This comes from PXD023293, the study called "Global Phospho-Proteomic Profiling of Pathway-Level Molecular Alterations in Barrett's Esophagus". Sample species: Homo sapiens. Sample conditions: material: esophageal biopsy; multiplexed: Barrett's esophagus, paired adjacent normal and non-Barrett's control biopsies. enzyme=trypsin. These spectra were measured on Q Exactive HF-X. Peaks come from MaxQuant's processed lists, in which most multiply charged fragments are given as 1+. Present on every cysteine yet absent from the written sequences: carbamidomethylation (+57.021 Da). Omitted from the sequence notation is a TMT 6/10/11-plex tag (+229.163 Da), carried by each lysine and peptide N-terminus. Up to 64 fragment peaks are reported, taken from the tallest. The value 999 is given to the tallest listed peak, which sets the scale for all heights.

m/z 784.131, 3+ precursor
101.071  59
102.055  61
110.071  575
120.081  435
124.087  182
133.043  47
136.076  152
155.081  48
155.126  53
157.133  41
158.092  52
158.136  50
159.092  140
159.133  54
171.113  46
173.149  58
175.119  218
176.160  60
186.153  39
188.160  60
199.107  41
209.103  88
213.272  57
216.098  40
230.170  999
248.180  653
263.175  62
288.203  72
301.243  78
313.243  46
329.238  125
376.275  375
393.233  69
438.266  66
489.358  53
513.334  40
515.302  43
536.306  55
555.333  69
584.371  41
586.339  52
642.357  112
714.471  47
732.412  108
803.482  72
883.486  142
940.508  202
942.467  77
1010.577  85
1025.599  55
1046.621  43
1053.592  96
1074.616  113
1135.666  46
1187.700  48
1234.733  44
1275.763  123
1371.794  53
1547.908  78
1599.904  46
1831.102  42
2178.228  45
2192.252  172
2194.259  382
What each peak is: {"tag ion": 230.170, "y1": 175.119, "y9": 1275.763, "b7": 1547.908, "y7": 803.482, "imm(E)": 102.055, "y1-NH3": 158.092, "b10": 1831.102}
Proposed peptide: MEKLDKDIVALMTR
Match confidence: high
Mods: only the fixed ones; Molecular formula: C95[13C]12H187N22[15N]3O28S2; Bond coverage: 4 of 13; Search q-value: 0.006; Species: Homo sapiens; Stretches of unproven order: M1-D5, K6-D7, I8-A10, L11-T13